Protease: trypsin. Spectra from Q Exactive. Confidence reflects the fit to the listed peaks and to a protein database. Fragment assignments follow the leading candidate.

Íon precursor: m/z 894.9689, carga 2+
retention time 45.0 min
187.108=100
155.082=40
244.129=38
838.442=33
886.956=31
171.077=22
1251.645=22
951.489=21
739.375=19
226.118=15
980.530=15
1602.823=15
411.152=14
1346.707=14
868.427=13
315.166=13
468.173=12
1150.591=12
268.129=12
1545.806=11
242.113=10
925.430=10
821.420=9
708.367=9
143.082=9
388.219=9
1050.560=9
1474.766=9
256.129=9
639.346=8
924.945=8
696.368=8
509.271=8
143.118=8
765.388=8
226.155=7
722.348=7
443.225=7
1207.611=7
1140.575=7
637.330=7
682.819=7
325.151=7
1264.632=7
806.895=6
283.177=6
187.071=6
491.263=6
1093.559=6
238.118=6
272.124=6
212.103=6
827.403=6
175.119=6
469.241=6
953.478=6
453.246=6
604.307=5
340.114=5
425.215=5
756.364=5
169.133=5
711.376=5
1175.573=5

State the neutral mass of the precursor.
First m/z − 1.00728, then × 2: 1787.923 Da.

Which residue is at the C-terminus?
It is alanine (A).

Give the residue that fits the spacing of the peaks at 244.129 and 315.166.
Difference 71.037, in line with alanine (A) (residue mass 71.037).

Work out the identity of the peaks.
187.108 y2 | 155.082 b2 | 244.129 y3 | 838.442 b9 | 951.489 y12 | 739.375 b8 | 226.118 y3-H2O | 1602.823 b19 | 1346.707 b15 | 315.166 y4 | 1150.591 b13 | 1545.806 b18 | 821.420 b9-NH3 | 143.082 int AA | 1050.560 y13 | 1474.766 b17 | 256.129 int GPT | 639.346 y8 | 696.368 y9 | 509.271 int PTGPVG | 226.155 int PK | 722.348 b8-NH3 | 443.225 y6 | 283.177 b3 | 187.071 int GE | 1093.559 b12 | 238.118 int GPT-H2O | 469.241 b5 | 453.246 int PVGAAG | 711.376 a8

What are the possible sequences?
{"GPKGENGVVGPTGPVGAAGPA": "confident, 99%"}

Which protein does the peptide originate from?
Collagen alpha-2(I) chain (COL1A2, P08123), residues 745 to 765.